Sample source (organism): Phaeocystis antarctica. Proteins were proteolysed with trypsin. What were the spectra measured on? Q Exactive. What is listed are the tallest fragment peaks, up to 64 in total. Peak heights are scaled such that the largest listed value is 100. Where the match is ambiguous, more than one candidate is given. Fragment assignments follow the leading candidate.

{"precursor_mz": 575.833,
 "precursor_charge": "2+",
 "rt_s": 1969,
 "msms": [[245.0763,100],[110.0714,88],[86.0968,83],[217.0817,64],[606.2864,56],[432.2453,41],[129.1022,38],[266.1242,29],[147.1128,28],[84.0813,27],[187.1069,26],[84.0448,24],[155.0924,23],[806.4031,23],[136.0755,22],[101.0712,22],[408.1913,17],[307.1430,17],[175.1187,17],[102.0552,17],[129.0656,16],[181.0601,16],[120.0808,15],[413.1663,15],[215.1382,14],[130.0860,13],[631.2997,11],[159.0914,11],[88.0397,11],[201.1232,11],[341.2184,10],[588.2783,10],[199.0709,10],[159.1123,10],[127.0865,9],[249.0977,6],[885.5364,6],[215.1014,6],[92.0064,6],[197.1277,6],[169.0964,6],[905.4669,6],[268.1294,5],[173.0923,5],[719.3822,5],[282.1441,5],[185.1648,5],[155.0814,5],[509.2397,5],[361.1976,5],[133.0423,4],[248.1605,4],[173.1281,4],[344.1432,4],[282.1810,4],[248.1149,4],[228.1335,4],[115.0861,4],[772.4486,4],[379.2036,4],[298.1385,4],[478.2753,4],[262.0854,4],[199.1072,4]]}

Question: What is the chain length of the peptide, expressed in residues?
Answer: Number of residues: 10.

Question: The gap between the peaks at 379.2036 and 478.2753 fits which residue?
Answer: Spacing 99.0717 -> valine (V), residue mass 99.0684.

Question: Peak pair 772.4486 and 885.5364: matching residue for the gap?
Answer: The difference is 113.0878, which corresponds to leucine or isoleucine (L/I), residue mass 113.0841.

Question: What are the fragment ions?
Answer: 147.1128 y1 | 248.1605 y2 | 432.2453 y4 | 772.4486 y7 | 885.5364 y8 | 266.1242 b2 | 379.2036 b3 | 478.2753 b4 | 129.1022 y1-H2O | 130.0860 y1-NH3 | 248.1149 b2-H2O | 249.0977 b2-NH3 | 361.1976 b3-H2O | 341.2184 int(QIV) | 84.0448 Q-NH3 immonium | 84.0813 K-NH3 immonium | 86.0968 L/I immonium | 101.0712 Q immonium | 110.0714 H immonium

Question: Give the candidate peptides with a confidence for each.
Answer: HQIVQIPSTK [0.99]

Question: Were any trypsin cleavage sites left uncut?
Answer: None were missed.

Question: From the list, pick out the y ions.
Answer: y1, y2, y4, y7 and y8.